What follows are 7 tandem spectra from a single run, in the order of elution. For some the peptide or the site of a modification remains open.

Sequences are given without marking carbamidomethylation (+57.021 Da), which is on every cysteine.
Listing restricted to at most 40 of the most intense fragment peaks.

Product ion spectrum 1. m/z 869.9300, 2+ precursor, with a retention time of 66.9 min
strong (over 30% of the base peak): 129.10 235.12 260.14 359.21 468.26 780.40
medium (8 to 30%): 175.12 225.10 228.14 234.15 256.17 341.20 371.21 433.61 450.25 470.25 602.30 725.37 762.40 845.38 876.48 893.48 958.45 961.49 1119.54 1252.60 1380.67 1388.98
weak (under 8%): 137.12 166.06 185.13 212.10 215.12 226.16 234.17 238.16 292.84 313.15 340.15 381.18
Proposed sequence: MKVQDQDLPNTPHSK with an M+1 precursor
ID confidence: high
From protein: Desmocollin-1 (DSC1, Q08554)
Residues: 375-389
Annotated peaks: 129.10 [y1-H2O], 212.10 [internal PN], 225.10 [internal HS], 228.14 [internal VQ], 234.15 [y2], 235.12 [internal PH], 260.14 [b2], 313.15 [internal PNT], 341.20 [b3-H2O], 359.21 [b3], 371.21 [y3], 450.25 [y4-H2O], 468.26 [y4], 470.25 [b4-NH3], 602.30 [b5], 762.40 [y7-H2O], 780.40 [y7], 845.38 [b7], 893.48 [y8], 958.45 [b8], 1119.54 [y10-NH3], 1252.60 [b11-H2O]

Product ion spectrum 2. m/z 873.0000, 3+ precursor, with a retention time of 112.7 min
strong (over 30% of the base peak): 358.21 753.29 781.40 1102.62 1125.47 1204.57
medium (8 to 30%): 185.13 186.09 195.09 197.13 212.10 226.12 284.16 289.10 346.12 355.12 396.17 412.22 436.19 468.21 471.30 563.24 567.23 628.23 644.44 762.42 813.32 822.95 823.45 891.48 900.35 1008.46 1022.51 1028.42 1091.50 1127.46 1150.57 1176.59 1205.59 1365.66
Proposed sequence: GHCLCGQCQCTEPGAFGEMCEK with an M+1 precursor
ID confidence: high
From protein: Integrin beta-5 (ITGB5, P18084)
Residues: 606-627
Annotated peaks: 195.09 [b2], 226.12 [internal PGA], 346.12 [internal CGQ], 355.12 [b3], 436.19 [y3], 468.21 [b4], 563.24 [y10 2+], 567.23 [y4], 628.23 [b5], 753.29 [y6], 813.32 [b7], 900.35 [y7], 1028.42 [y9], 1125.47 [y10]

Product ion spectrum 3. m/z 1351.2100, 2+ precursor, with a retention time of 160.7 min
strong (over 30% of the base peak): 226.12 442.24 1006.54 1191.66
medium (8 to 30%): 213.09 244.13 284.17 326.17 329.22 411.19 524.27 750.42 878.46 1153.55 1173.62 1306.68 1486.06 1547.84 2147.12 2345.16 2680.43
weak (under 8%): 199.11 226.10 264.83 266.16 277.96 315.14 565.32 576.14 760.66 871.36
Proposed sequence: VSGLPTPDLSWQLDGKPVRPDSAHK with an M+1 precursor
ID confidence: high
From protein: Palladin (PALLD, Q8WX93)
Residues: 1158-1182
Annotated peaks: 199.11 [internal PT], 213.09 [internal PD], 226.12 [b3-H2O], 244.13 [b3], 266.16 [y2-H2O], 284.17 [y2], 315.14 [internal WQ], 326.17 [internal PDL], 411.19 [internal PTPD], 442.24 [y4], 524.27 [internal PTPDL], 1006.54 [y9], 1173.62 [b22 2+], 1191.66 [y11], 1306.68 [y12], 1547.84 [y14]

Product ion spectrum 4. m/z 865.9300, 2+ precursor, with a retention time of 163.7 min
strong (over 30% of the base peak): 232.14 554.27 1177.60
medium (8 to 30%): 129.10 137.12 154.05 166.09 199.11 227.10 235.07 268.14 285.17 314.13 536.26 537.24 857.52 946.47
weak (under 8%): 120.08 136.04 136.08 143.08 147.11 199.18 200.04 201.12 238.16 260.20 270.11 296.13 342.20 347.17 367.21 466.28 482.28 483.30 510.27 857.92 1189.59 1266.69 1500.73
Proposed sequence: QRPGDPPFQITFN[+0.9840]GR
ID confidence: high
From protein: Prolyl endopeptidase FAP (FAP, Q12884)
Residues: 174-188
Annotated peaks: 120.08 [F immonium], 232.14 [y2], 268.14 [b2-NH3], 270.11 [internal PGD], 285.17 [b2], 347.17 [y3], 536.26 [b5-H2O], 537.24 [b5-NH3], 554.27 [b5], 1177.60 [y10]

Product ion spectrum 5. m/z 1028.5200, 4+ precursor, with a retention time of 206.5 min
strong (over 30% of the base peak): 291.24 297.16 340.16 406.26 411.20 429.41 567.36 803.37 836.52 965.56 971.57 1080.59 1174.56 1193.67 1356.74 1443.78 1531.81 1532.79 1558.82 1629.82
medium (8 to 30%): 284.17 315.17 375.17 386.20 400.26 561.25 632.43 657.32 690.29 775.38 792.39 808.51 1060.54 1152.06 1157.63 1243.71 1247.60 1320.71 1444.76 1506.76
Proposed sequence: STDKEEIKDQPQNVSENLLPQNAPNYWYLQGLIHK with an M+1 precursor
ID confidence: low
Other possibilities: STDKEEIKDQPQNVSENLLPQNAPN[+0.9840]YWYLQGLIHK - very low; STDKEEIKDQPQN[+0.9840]VSENLLPQNAPNYWYLQGLIHK - very low
Annotated peaks (best match): 284.17 [y2], 340.16 [internal PQN], 375.17 [internal PNY], 411.20 [internal PQNA], 561.25 [b5], 567.36 [y5], 690.29 [b6], 803.37 [b7], 808.51 [y7], 971.57 [y8], 1060.54 [y27 3+], 1157.63 [y9], 1174.56 [b10], 1320.71 [y10], 1531.81 [y12], 1532.79 [y26 2+]

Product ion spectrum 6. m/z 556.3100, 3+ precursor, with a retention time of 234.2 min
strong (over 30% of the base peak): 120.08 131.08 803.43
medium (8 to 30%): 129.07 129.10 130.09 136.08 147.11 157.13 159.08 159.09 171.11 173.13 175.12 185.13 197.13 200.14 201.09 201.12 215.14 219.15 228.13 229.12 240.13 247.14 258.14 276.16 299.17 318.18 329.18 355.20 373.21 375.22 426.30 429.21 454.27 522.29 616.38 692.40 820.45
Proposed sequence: SALTVQFVQGIFVEK with an M+1 precursor
ID confidence: moderate
Other possibilities: SALTVQ[+0.9840]FVQGIFVEK - very low
A deamidated peptide is hard to tell from a heavier isotope of the unmodified one.
Annotated peaks (best match): 120.08 [F immonium], 129.10 [y1-H2O], 130.09 [y1-NH3], 131.08 [a2], 147.11 [y1], 157.13 [internal AL-CO], 159.08 [b2], 171.11 [internal GI], 173.13 [internal TV-CO], 185.13 [internal AL], 197.13 [internal LT-H2O], 200.14 [internal VQ-CO], 201.12 [internal TV], 215.14 [internal LT], 219.15 [internal FV-CO], 228.13 [internal VQ], 229.12 [internal VE], 247.14 [internal FV], 258.14 [y2-H2O], 276.16 [y2], 299.17 [internal QGI], 318.18 [internal GIF], 329.18 [internal TVQ], 355.20 [b4-H2O], 373.21 [b4], 375.22 [y3], 454.27 [b5-H2O], 522.29 [y4], 692.40 [y6], 803.43 [y7-NH3], 820.45 [y7]

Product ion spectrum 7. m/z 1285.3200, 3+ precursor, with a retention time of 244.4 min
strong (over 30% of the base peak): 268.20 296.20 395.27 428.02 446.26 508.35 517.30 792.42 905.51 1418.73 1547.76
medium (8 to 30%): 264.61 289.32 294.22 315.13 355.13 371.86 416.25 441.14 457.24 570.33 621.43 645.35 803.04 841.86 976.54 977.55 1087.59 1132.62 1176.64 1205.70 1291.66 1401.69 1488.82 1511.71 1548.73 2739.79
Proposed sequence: [+42.0106]-M[+15.9949]LVVLLQANRDPDAGIDEAQVEQDAQALFQAGELK
ID confidence: low
Annotated peaks: 315.13 [internal QDA], 446.26 [y4], 517.30 [y5], 645.35 [y6], 792.42 [y7], 905.51 [y8], 976.54 [y9], 977.55 [y9 isotope], 1087.59 [y10-NH3], 1401.69 [y13-NH3], 1418.73 [y13], 1547.76 [y14]

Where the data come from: Taxon: Homo sapiens. Conditions of this sample: material: eutopic endometrial stromal cells; method: SILAC spike-in standard, Q Exactive LC-MS/MS. The digestion used trypsin. These are HCD spectra.